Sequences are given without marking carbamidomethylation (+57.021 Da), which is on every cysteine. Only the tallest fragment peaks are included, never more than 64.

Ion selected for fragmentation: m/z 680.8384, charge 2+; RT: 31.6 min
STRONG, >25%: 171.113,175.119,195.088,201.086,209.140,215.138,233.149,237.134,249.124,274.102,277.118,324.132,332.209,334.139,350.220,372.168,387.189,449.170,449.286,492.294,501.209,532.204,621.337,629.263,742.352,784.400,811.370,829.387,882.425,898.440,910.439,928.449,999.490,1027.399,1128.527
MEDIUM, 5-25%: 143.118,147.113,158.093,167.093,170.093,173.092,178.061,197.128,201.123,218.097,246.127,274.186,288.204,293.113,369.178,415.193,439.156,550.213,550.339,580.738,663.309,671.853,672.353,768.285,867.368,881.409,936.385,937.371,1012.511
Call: AYHEQLSVAEIT
Conf.: near certain, 99%
Cleavages seen: 8 of 11
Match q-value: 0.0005
Observed mass: 1359.662 Da
Cleavage: one end was not made by the enzyme
Fragment annotation:
233.149 → y2
372.168 → b3
501.209 → b4
629.263 → b5
742.352 → b6
829.387 → b7
415.193 → b7(2+)
928.449 → b8
999.490 → b9
1128.527 → b10
215.138 → y2-18
811.370 → b7-18
910.439 → b8-18
387.189 → internal-SVAE

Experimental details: Derived from Homo sapiens. Sample details: strain: HEK293T; material: cells; genotype: overexpression of GFP-USF2; treatment: GFP-Trap pull-down (bait GFP-USF2); extract: GFP-Trap eluate. Protease for the digest: trypsin. MS instrument: Orbitrap Exploris 240 | fragmentation: HCD.